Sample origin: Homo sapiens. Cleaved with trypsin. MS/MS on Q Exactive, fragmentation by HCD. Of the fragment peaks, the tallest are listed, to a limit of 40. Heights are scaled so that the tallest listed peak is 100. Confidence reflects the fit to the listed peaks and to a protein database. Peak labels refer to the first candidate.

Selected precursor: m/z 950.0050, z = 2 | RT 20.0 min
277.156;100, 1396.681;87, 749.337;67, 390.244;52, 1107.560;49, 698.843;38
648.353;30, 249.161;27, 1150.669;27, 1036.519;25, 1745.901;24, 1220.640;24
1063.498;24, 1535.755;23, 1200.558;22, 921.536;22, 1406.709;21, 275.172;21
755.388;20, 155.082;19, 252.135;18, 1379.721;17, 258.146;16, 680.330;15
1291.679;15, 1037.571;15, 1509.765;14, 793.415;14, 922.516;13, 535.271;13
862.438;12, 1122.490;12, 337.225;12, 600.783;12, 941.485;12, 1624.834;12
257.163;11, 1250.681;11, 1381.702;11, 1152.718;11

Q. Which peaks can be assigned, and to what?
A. 249.161: a2, 257.163: y2-H2O, 258.146: y2-NH3, 275.172: y2, 277.156: b2, 390.244: b3, 600.783: y10^2, 648.353: internal PVHSNI, 698.843: y12^2, 749.337: y6, 755.388: y13^2, 941.485: precursor-NH3^2, 1063.498: y9, 1150.669: b10, 1200.558: y10, 1396.681: y12, 1509.765: y13, 1624.834: b14

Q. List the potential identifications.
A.
  YLILPVHSNIPMMDQK (0.99)

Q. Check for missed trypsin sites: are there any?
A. No missed cleavages.